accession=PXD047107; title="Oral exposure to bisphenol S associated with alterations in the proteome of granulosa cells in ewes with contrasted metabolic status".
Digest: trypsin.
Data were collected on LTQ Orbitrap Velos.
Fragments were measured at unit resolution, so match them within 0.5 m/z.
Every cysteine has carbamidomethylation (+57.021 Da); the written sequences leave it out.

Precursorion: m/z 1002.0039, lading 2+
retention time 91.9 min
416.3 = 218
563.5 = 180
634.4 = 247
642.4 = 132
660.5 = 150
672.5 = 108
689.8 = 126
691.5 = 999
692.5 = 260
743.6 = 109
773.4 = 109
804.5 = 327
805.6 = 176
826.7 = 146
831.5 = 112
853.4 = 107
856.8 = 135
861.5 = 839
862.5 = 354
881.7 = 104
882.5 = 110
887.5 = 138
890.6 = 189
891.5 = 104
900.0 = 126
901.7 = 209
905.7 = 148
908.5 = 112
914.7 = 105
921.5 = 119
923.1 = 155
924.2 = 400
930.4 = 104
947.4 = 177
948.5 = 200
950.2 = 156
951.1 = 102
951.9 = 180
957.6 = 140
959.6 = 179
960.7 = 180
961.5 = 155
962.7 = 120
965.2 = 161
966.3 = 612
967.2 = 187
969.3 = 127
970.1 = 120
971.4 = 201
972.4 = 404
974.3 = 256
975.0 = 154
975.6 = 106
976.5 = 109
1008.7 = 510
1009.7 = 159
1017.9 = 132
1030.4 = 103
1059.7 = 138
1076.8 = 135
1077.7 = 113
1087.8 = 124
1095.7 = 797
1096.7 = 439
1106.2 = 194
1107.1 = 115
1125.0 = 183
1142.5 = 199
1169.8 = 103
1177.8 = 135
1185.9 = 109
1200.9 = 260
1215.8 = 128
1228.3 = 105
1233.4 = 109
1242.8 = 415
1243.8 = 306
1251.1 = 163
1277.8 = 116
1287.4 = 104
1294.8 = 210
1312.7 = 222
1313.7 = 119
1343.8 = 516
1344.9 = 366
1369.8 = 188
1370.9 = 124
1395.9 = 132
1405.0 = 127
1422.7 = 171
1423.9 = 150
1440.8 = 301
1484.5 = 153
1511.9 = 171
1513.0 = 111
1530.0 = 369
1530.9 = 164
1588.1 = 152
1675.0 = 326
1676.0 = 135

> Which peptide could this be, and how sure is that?
VSSSLWTFSFGLGAFSGPR
Assignment confidence: 99%
Not ruled out: none

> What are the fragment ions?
[(416.3, "y4"), (563.5, "y5"), (634.4, "y6"), (691.5, "y7"), (804.5, "y8"), (861.5, "y9"), (1008.7, "y10"), (1095.7, "y11"), (1242.8, "y12"), (1343.8, "y13"), (672.5, "y13^2"), (1530.0, "y14"), (660.5, "b6"), (908.5, "b8"), (1142.5, "b10"), (1312.7, "b12"), (1369.8, "b13"), (1440.8, "b14"), (1588.1, "b15"), (1675.0, "b16"), (642.4, "b6-H2O"), (743.6, "b7-H2O"), (890.6, "b8-H2O"), (1294.8, "b12-H2O"), (692.5, "y7+i"), (805.6, "y8+i"), (862.5, "y9+i"), (891.5, "b8-H2O+i"), (1009.7, "y10+i"), (1096.7, "y11+i"), (1243.8, "y12+i"), (1313.7, "b12+i"), (1344.9, "y13+i"), (1370.9, "b13+i"), (1530.9, "y14+i"), (1676.0, "b16+i")]